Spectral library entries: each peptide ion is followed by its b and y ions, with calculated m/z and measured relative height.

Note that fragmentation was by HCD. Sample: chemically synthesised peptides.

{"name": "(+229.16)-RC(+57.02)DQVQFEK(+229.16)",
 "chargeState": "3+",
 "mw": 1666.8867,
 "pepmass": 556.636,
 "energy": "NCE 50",
 "peak_list": [[193.639, 8, "b1++"], [273.655, 7, "b2++"], [331.168, 100, "b3++"], [376.276, 31, "y1"], [386.271, 10, "b1"], [395.197, 15, "b4++"], [444.732, 2, "b5++"], [505.318, 15, "y2"], [508.761, 3, "b6++"], [546.302, 3, "b2"], [652.387, 9, "y3"], [661.329, 35, "b3"], [780.445, 2, "y4"], [789.388, 10, "b4"], [888.456, 3, "b5"], [1016.514, 2, "b6"]]}

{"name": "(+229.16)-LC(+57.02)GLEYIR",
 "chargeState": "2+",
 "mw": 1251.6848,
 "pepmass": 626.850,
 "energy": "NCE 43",
 "peak_list": [[175.119, 100, "y1"], [288.203, 10, "y2"], [343.254, 29, "b1"], [451.266, 31, "y3"], [503.285, 13, "b2"], [560.306, 45, "b3"], [580.309, 4, "y4"], [673.390, 36, "b4"], [693.393, 3, "y5"], [750.414, 10, "y6"], [802.433, 64, "b5"], [910.445, 13, "y7"], [965.496, 11, "b6"]]}

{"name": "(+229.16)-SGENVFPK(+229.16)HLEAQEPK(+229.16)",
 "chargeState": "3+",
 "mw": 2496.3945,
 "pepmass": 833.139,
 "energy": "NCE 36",
 "peak_list": [[317.202, 8, "b1"], [376.276, 21, "y1"], [473.328, 100, "y2"], [503.266, 12, "b3"], [590.830, 4, "y8++"], [602.371, 12, "y3"], [617.309, 25, "b4"], [659.382, 21, "b8++"], [716.378, 38, "b5"], [727.911, 42, "b9++"], [730.430, 12, "y4"], [769.459, 8, "y9++"], [784.453, 21, "b10++"], [801.467, 54, "y5"], [817.985, 38, "y10++"], [848.975, 29, "b11++"], [863.446, 42, "b6"], [884.493, 12, "b12++"], [891.519, 12, "y11++"], [930.509, 29, "y6"], [948.523, 21, "b13++"], [998.075, 8, "y13++"], [1013.044, 29, "b14++"], [1043.593, 17, "y7"], [1180.652, 17, "y8"], [1317.757, 4, "b8"]]}